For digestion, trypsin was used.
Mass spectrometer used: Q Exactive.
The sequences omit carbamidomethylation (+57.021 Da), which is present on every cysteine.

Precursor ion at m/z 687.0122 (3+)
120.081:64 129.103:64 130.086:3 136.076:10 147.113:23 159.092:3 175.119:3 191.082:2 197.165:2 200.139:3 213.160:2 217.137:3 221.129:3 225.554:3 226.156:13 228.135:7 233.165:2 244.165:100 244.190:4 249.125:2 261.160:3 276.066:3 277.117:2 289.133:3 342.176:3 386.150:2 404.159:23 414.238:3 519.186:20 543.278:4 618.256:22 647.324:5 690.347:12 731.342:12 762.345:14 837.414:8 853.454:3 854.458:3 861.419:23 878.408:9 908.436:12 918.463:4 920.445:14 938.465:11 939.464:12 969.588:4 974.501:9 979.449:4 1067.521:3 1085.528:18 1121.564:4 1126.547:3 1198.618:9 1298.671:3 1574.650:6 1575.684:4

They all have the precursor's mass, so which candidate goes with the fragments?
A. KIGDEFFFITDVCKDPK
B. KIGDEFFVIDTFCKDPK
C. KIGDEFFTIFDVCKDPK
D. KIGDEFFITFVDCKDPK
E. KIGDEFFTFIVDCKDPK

Answer: E
Matched b and y ions per candidate: 10 for A, 8 for B, 12 for C, 11 for D and 15 for E.

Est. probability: 99%
Peak annotations: [(244.165, "y2"), (129.103, "y1-H2O"), (120.081, "F immonium"), (861.419, "y7"), (147.113, "y1"), (404.159, "int. DCK"), (519.186, "int. DCKD"), (1085.528, "b9"), (762.345, "y6"), (920.445, "b8-H2O"), (226.156, "y2-H2O"), (939.464, "b8 isotope"), (908.436, "b15++"), (690.347, "b6"), (938.465, "b8"), (974.501, "y8"), (1198.618, "b10"), (837.414, "b7"), (647.324, "y5"), (1121.564, "y9"), (543.278, "b5"), (1067.521, "b9-H2O"), (130.086, "y1-NH3"), (414.238, "b4"), (276.066, "int. DC"), (221.129, "int. FT-CO"), (289.133, "int. CK"), (261.160, "int. FI"), (213.160, "int. IV"), (249.125, "int. FT"), (233.165, "int. FI-CO"), (277.117, "int. EF")]